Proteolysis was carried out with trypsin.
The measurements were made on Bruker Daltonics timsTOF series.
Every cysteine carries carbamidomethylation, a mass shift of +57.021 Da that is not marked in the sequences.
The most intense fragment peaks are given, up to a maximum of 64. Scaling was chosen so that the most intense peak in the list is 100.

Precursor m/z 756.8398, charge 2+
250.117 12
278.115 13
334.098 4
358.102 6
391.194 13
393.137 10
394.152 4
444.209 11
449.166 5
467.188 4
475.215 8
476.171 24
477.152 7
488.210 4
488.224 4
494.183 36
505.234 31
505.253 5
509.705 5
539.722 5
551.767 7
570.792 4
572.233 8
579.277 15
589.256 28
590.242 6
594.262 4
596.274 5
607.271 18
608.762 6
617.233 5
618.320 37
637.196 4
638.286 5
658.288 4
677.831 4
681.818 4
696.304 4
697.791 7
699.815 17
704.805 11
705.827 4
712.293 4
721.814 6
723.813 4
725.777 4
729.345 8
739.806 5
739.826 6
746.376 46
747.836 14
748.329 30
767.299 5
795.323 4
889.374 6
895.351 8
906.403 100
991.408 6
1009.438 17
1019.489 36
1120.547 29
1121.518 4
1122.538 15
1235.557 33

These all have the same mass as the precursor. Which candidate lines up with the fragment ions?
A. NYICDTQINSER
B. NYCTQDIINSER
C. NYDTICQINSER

C, i.e. NYDTICQINSER.

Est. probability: 99%
Marked peaks:
  391.194 y3
  505.234 y4
  618.320 y5
  746.376 y6
  906.403 y7
  1019.489 y8
  1120.547 y9
  1235.557 y10
  699.815 y11++
  278.115 b2
  393.137 b3
  494.183 b4
  607.271 b5
  767.299 b6
  895.351 b7
  488.210 y4-NH3
  729.345 y6-NH3
  889.374 y7-NH3
  551.767 y9-H2O++
  476.171 b4-H2O
  477.152 b4-NH3
  589.256 b5-H2O
  590.242 b5-NH3
  991.408 b8-NH3
  250.117 a2
  579.277 a5
  747.836 precursor-H2O++
  748.329 precursor-NH3++
  444.209 int INSE